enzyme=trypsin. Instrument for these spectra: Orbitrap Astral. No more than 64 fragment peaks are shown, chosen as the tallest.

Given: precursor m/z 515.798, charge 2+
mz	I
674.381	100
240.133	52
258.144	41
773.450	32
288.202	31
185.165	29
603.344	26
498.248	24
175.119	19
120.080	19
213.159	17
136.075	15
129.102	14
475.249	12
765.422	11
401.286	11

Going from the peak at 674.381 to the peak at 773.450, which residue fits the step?
The residue mass of valine (V) is 99.068, which matches the gap of 99.069.

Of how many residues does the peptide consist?
Its length is 10 residues.

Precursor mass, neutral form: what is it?
1029.581 Da; that is (m/z − 1.00728) times 2.

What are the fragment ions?
175.119  y1 +R
288.202  y2 +L
401.286  y3 +I
603.344  y5 +SD
674.381  y6 +A
773.450  y7 +V
258.144  b3 +GSL
240.133  b3-H2O
185.165  int(LV-CO)
213.159  int(LV)

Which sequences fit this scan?
  GSLVASDILR, almost certain

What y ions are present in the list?
y1, y2, y3, y5, y6 and y7.

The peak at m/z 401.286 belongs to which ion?
m/z 401.286 corresponds to y3, i.e. the last 3 residues (ILR), charge 1+.